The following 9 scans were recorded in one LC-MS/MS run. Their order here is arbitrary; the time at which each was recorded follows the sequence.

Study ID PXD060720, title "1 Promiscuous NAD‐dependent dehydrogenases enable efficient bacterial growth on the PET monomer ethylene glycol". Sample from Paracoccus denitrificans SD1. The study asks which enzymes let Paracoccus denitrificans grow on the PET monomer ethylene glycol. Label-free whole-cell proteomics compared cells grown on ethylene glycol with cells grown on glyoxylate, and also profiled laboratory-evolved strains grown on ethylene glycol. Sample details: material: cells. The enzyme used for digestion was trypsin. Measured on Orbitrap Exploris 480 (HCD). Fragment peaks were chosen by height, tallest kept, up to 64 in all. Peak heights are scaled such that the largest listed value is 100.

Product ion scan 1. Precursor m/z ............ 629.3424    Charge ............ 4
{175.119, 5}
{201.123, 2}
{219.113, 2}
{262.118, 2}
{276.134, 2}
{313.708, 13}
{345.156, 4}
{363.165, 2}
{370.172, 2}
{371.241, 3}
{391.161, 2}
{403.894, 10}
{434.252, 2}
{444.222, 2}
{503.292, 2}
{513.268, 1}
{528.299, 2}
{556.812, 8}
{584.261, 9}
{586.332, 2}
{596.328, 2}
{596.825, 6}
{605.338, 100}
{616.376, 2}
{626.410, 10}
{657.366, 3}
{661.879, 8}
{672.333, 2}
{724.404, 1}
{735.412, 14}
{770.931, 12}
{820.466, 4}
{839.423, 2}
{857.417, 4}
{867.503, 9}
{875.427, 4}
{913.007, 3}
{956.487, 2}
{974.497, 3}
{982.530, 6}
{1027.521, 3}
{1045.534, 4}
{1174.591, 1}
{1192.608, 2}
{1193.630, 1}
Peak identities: 175.119 is y1+ +R, 371.241 is y3+ +PV, 626.410 is y5+ +VR, 313.708 is y5++, 528.299 is y9++, 556.812 is y10++ +G, 605.338 is y11++ +P, 403.894 is y11+++, 661.879 is y12++ +L, 735.412 is y13++ +F, 770.931 is y14++ +A, 820.466 is y15++ +V, 913.007 is y18++ +GGA, 262.118 is b3+ +GGF, 363.165 is b4+ +T, 875.427 is b10+, 974.497 is b11+ +V, 1045.534 is b12+ +A, 1192.608 is b13+ +F, 724.404 is y6-NH3+, 596.328 is y11-H2O++, 596.825 is y11-NH3++, 345.156 is b4-H2O+, 444.222 is b5-H2O+, 672.333 is b7-H2O+, 857.417 is b10-H2O+, 956.487 is b11-H2O+, 1027.521 is b12-H2O+, 1174.591 is b13-H2O+, 201.123 is internal TV, 219.113 is internal AF, 370.172 is internal PGSQ
ID: GGFTVDLGGAVAFLPGSQVDVRPVR (confidence 99%)
tR = 95.4 min

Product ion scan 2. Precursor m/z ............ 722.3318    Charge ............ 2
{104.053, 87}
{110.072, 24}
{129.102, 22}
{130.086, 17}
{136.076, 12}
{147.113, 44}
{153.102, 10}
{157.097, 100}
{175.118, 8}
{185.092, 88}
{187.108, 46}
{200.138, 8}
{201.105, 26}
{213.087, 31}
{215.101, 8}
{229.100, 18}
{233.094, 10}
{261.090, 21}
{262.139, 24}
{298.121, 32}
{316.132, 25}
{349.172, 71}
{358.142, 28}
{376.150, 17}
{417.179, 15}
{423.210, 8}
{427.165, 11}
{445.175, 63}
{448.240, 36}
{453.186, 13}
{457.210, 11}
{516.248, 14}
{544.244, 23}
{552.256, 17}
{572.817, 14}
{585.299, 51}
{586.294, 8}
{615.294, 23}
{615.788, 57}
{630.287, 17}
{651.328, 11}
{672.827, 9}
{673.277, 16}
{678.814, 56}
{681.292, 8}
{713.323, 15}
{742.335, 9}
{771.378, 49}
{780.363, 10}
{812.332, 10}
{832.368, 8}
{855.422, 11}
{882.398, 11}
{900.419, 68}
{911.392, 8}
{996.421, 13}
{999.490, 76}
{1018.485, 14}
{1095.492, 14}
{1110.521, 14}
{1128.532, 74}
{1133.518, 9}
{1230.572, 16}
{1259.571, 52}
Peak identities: 147.113 is y1+ +K, 262.139 is y2+ +D, 349.172 is y3+ +S, 448.240 is y4+ +V, 585.299 is y5+ +H, 771.378 is y6+ +W, 900.419 is y7+ +E, 999.490 is y8+ +V, 1128.532 is y9+ +E, 1259.571 is y10+ +M, 630.287 is y10++, 678.814 is y11++ +P, 185.092 is b2+ +SP, 316.132 is b3+ +M, 445.175 is b4+ +E, 544.244 is b5+ +V, 996.421 is b8+ +EWH, 1095.492 is b9+ +V, 129.102 is y1-H2O+, 130.086 is y1-NH3+, 1110.521 is y9-H2O+, 298.121 is b3-H2O+, 427.165 is b4-H2O+, 157.097 is a2+, 417.179 is a4+, 516.248 is a5+, 713.323 is prec-H2O++, 187.108 is internal VS, 201.105 is internal PM-CO, 229.100 is internal PM, 233.094 is internal ME-CO, 261.090 is internal ME, 358.142 is internal PME, 423.210 is internal WHV, 453.186 is internal EWH, 457.210 is internal PMEV, 552.256 is internal VEWH, 104.053 is Imm-M, 110.072 is Imm-H
ID: SPMEVEWHVSDK (confidence 99%)
tR = 43.1 min

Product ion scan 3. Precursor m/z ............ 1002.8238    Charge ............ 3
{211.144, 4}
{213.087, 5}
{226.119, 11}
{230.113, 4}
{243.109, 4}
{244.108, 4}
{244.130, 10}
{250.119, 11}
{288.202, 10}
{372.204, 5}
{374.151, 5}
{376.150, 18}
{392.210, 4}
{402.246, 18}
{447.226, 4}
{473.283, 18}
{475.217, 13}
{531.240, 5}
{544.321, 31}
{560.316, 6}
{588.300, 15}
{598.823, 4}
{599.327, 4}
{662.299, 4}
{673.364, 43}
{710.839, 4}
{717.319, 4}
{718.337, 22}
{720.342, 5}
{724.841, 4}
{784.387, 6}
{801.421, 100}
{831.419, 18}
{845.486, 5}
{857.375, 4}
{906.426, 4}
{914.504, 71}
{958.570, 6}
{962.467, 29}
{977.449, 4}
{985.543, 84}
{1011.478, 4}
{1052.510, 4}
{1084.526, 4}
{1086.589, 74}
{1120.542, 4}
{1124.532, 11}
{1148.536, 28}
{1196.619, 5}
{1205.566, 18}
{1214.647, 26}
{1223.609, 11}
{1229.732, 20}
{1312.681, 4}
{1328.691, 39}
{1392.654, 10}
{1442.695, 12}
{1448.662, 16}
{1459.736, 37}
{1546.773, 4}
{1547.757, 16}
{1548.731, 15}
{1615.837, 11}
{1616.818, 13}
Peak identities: 288.202 is y2+ +IR, 402.246 is y3+ +N, 473.283 is y4+ +A, 544.321 is y5+ +A, 673.364 is y6+ +E, 801.421 is y7+ +Q, 914.504 is y8+ +I, 985.543 is y9+ +A, 1086.589 is y10+ +T, 1214.647 is y11+ +Q, 1328.691 is y12+ +N, 1459.736 is y13+ +M, 1615.837 is y15+ +GV, 244.130 is b2+ +DK, 718.337 is b6+, 831.419 is b7+ +L, 962.467 is b8+ +M, 1148.536 is b9+ +W, 1205.566 is b10+ +G, 1448.662 is b12+ +WG, 724.841 is b12++, 1011.478 is b17++, 784.387 is y7-NH3+, 392.210 is y7-H2O++, 598.823 is y11-H2O++, 1442.695 is y13-NH3+, 226.119 is b2-H2O+, 1120.542 is a9+, 213.087 is internal PD, 230.113 is internal QT, 243.109 is internal NQ, 244.108 is internal WG, 374.151 is internal MNQ, 376.150 is internal PDY, 475.217 is internal PDYV, 588.300 is internal PDYVL, 599.327 is y11-H2O++ isotope
ID: DKPDYVLMWGWGVMNQTAIQEAANIR (confidence 99%)
tR = 108.8 min

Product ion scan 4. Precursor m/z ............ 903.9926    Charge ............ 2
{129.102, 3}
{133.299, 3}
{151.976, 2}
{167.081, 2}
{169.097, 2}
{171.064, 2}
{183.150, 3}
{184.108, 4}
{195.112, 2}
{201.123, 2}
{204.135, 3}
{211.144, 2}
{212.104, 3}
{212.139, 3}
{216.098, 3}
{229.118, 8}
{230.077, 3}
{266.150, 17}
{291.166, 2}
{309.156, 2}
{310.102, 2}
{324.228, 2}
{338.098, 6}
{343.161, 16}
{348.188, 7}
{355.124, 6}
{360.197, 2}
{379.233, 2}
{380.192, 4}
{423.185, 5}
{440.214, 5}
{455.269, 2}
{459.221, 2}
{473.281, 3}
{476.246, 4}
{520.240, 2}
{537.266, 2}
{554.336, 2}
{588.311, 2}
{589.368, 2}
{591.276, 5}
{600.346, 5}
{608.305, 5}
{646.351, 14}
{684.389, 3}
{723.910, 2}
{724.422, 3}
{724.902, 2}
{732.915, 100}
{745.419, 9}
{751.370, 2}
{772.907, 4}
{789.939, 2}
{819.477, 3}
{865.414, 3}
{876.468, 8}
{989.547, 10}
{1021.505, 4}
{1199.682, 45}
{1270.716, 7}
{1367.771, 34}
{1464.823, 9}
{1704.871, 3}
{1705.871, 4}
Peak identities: 204.135 is y2+ +GK, 291.166 is y3+ +S, 348.188 is y4+ +G, 476.246 is y5+ +Q, 646.351 is y7+ +GL, 745.419 is y8+ +V, 876.468 is y9+ +M, 989.547 is y10+ +L, 1199.682 is y12+ +PI, 600.346 is y12++, 1270.716 is y13+ +A, 1367.771 is y14+ +P, 684.389 is y14++, 1464.823 is y15+ +P, 732.915 is y15++, 789.939 is y16++ +N, 229.118 is b2+ +ID, 343.161 is b3+ +N, 440.214 is b4+ +P, 537.266 is b5+ +P, 608.305 is b6+ +A, 129.102 is y1-H2O+, 459.221 is y5-NH3+, 723.910 is y15-H2O++, 423.185 is b4-NH3+, 520.240 is b5-NH3+, 591.276 is b6-NH3+, 201.123 is a2+, 169.097 is internal PA, 183.150 is internal PI-CO, 184.108 is internal NP-CO, 195.112 is internal PP, 211.144 is internal PI, 212.104 is internal NP, 230.077 is internal DN, 266.150 is internal PPA, 309.156 is internal NPP, 324.228 is internal PIL, 379.233 is internal PAPI, 380.192 is internal NPPA, 455.269 is internal PILM, 554.336 is internal PILMV, 589.368 is internal PPAPIL
ID: IDNPPAPILMVGLQGSGK (confidence 99%)
tR = 81.0 min

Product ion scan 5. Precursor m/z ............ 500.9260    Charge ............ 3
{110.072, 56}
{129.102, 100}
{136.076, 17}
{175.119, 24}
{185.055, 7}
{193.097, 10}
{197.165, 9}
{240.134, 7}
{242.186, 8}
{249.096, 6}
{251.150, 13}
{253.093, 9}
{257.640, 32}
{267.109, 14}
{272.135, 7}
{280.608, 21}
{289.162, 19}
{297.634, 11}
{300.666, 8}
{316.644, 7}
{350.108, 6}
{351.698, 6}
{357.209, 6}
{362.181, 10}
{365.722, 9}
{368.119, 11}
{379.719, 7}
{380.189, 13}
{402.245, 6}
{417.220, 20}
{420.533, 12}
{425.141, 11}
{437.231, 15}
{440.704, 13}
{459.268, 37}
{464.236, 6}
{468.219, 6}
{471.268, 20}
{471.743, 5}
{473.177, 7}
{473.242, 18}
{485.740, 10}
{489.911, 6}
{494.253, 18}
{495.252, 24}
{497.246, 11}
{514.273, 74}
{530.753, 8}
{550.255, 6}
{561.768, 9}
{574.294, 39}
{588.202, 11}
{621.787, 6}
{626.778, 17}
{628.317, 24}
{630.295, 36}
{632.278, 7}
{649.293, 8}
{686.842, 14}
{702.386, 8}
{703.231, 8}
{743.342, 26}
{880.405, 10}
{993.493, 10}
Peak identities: 175.119 is y1+ +R, 289.162 is y2+ +N, 417.220 is y4+ +GA, 514.273 is y5+ +P, 257.640 is y5++, 628.317 is y6+ +N, 743.342 is y7+ +D, 880.405 is y8+ +H, 440.704 is y8++, 993.493 is y9+ +L, 497.246 is y9++, 561.768 is y10++ +E, 630.295 is y11++ +H, 420.533 is y11+++, 686.842 is y12++ +L, 242.186 is b2+ +KL, 379.719 is b6++, 437.231 is b7++ +D, 494.253 is b8++ +N, 272.135 is y2-NH3+, 621.787 is y11-NH3++, 485.740 is b8-NH3++, 495.252 is prec-NH3+++, 249.096 is internal HE-H2O, 251.150 is internal LH, 253.093 is internal HD, 267.109 is internal HE, 362.181 is internal LHE-H2O, 380.189 is internal LHE, 110.072 is Imm-H
ID: KLHELHDNPGANR (confidence 99%)
tR = 12.3 min

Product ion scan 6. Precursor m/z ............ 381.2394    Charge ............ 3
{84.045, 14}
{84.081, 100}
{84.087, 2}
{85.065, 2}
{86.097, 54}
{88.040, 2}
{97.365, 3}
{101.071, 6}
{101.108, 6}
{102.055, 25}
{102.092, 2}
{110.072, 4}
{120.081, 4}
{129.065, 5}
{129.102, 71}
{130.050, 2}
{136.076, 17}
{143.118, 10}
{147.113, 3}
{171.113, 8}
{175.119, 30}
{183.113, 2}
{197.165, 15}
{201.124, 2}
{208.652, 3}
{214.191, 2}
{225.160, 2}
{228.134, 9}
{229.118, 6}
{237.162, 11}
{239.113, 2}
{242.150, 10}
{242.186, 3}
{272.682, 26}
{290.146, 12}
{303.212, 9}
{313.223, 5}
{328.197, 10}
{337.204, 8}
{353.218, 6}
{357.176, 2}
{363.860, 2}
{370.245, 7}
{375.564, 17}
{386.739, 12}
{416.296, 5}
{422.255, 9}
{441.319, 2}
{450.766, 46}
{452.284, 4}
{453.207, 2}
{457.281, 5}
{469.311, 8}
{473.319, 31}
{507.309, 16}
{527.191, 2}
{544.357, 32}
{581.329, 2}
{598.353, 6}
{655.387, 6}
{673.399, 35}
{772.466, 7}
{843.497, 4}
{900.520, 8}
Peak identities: 175.119 is y1+ +R, 303.212 is y2+ +K, 416.296 is y3+ +L, 208.652 is y3++, 473.319 is y4+ +G, 237.162 is y4++, 544.357 is y5+ +A, 272.682 is y5++, 673.399 is y6+ +E, 337.204 is y6++, 772.466 is y7+ +V, 386.739 is y7++, 843.497 is y8+ +A, 422.255 is y8++, 900.520 is y9+ +G, 450.766 is y9++, 507.309 is y10++ +I, 242.186 is b2+ +KI, 370.245 is b4+ +GA, 469.311 is b5+ +V, 598.353 is b6+ +E, 655.387 is y6-H2O+, 328.197 is y6-H2O++, 225.160 is b2-NH3+, 353.218 is b4-NH3+, 452.284 is b5-NH3+, 581.329 is b6-NH3+, 101.108 is a1+, 214.191 is a2+, 441.319 is a5+, 375.564 is prec-NH3+++, 101.071 is internal GA-CO, 129.065 is internal GA, 143.118 is internal IG-CO, 171.113 is internal IG, 201.124 is internal VE-CO, 228.134 is internal GAV, 229.118 is internal VE, 242.150 is internal IGA, 357.176 is internal GAVE, 84.045 is Imm-E-H2O, 84.081 is Imm-K-NH3, 86.097 is Imm-L/I, 102.055 is Imm-E
ID: KIGAVEAGLKR (confidence 99%)
tR = 19.3 min

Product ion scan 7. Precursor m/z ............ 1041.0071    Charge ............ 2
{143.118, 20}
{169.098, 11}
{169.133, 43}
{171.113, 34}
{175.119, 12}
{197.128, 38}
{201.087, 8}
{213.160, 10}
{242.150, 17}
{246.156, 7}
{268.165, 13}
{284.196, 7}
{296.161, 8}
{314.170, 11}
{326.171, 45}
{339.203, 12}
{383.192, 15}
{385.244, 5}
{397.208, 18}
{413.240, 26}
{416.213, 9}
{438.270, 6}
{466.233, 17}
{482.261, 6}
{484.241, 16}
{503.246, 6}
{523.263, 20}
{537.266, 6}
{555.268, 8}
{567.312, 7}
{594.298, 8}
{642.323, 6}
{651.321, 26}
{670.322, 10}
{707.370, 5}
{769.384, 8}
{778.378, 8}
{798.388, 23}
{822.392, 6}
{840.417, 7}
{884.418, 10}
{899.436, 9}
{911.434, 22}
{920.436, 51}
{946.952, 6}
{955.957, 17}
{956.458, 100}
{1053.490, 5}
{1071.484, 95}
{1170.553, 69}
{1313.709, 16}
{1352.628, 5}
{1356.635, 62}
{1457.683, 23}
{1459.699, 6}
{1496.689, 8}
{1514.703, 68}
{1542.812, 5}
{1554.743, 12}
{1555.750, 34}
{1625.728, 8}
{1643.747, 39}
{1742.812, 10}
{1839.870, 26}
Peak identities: 175.119 is y1+ +R, 246.156 is y2+ +A, 523.263 is y5+ +GGY, 594.298 is y6+ +A, 651.321 is y7+ +G, 798.388 is y8+ +F, 899.436 is y9+ +T, 956.458 is y10+ +G, 1071.484 is y11+ +D, 1170.553 is y12+ +V, 1356.635 is y13+ +W, 1457.683 is y14+ +T, 1514.703 is y15+ +G, 1643.747 is y16+ +E, 1742.812 is y17+ +V, 1839.870 is y18+ +P, 920.436 is y18++, 955.957 is y19++ +A, 171.113 is b2+ +AV, 242.150 is b3+ +A, 339.203 is b4+ +P, 438.270 is b5+ +V, 567.312 is b6+ +E, 1496.689 is y15-H2O+, 1625.728 is y16-H2O+, 911.434 is y18-H2O++, 946.952 is y19-H2O++, 707.370 is b8-H2O+, 143.118 is a2+, 169.098 is internal AP, 169.133 is internal PV-CO, 197.128 is internal PV, 268.165 is internal VAP, 326.171 is internal PVE, 383.192 is internal PVEG, 397.208 is internal APVE, 484.241 is internal PVEGT, 670.322 is internal PVEGTW
ID: AVAPVEGTWVDGTFGAGGYAR (confidence 99%)
Apparently also in the isolation window: VLAEIPVGVEPEGMGVSPDGK, charge 2, m/z 1040.54; its peaks: 213.160 is b2+, 284.196 is b3+, 413.240 is b4+, 416.213 is y4+, 503.246 is y5+, 1554.743 is y16+
tR = 72.8 min

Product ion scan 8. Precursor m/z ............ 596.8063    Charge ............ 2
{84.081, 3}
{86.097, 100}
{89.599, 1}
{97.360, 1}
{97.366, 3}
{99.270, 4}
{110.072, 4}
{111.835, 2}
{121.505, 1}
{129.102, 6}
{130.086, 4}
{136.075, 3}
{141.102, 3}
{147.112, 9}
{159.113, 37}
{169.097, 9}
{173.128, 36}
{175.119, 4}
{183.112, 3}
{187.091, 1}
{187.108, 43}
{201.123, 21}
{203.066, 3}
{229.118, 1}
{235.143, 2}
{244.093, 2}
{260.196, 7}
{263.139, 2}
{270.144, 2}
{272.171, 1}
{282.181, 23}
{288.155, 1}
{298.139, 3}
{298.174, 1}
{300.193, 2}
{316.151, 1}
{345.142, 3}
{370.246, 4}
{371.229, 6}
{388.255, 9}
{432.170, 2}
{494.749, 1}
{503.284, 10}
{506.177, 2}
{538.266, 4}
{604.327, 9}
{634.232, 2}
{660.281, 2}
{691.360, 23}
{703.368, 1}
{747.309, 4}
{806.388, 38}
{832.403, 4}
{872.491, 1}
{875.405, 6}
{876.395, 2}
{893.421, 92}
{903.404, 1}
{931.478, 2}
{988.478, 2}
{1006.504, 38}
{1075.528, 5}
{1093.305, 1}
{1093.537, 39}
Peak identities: 147.112 is y1+ +K, 260.196 is y2+ +L, 388.255 is y3+ +Q, 503.284 is y4+ +D, 604.327 is y5+ +T, 691.360 is y6+ +S, 806.388 is y7+ +D, 893.421 is y8+ +S, 1006.504 is y9+ +L, 1093.537 is y10+ +S, 187.108 is b2+ +VS, 300.193 is b3+ +L, 129.102 is y1-H2O+, 130.086 is y1-NH3+, 370.246 is y3-H2O+, 371.229 is y3-NH3+, 875.405 is y8-H2O+, 876.395 is y8-NH3+, 494.749 is y9-H2O++, 1075.528 is y10-H2O+, 538.266 is y10-H2O++, 169.097 is b2-H2O+, 282.181 is b3-H2O+, 159.113 is a2+, 173.128 is internal SL-CO, 183.112 is internal SL-H2O, 201.123 is internal SL, 203.066 is internal SD, 244.093 is internal DQ, 270.144 is internal SLS-H2O, 288.155 is internal SLS, 298.139 is internal LSD-H2O, 316.151 is internal LSD, 345.142 is internal TDQ, 432.170 is internal STDQ, 84.081 is Imm-K-NH3, 86.097 is Imm-L/I
ID: VSLSDSTDQLK (confidence 99%)
tR = 31.0 min

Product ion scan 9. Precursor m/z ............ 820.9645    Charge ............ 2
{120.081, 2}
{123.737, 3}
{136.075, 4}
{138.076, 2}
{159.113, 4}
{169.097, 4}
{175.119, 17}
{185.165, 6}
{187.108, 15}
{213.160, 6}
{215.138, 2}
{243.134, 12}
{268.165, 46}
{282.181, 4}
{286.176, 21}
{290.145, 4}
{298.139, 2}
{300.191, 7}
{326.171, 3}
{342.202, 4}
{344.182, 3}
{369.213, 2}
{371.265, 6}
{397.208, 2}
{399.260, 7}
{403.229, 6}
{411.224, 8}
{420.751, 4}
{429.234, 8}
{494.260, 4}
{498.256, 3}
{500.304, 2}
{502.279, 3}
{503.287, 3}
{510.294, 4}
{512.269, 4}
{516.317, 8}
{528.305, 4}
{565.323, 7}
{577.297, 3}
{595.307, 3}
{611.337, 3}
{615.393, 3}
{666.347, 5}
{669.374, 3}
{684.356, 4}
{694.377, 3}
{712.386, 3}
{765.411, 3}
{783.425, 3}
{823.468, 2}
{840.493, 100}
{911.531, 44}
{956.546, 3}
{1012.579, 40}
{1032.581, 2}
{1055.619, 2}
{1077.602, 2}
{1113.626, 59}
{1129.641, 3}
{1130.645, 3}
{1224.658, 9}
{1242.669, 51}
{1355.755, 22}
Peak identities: 175.119 is y1+ +R, 290.145 is y2+ +D, 403.229 is y3+ +L, 516.317 is y4+ +L, 840.493 is y7+ +PQV, 420.751 is y7++, 911.531 is y8+ +A, 1012.579 is y9+ +T, 1113.626 is y10+ +T, 1242.669 is y11+ +E, 1355.755 is y12+ +L, 187.108 is b2+ +VS, 286.176 is b3+ +V, 399.260 is b4+ +L, 528.305 is b5+ +E, 823.468 is y7-NH3+, 1224.658 is y11-H2O+, 669.374 is y12-H2O++, 169.097 is b2-H2O+, 268.165 is b3-H2O+, 510.294 is b5-H2O+, 611.337 is b6-H2O+, 712.386 is b7-H2O+, 783.425 is b8-H2O+, 159.113 is a2+, 371.265 is a4+, 185.165 is internal VL-CO, 213.160 is internal VL, 215.138 is internal LE-CO, 243.134 is internal LE, 282.181 is internal SVL-H2O, 300.191 is internal SVL, 326.171 is internal LET-H2O, 342.202 is internal VLE, 344.182 is internal LET, 429.234 is internal SVLE
ID: VSVLETTAPQVLLDR (confidence 99%)
tR = 75.3 min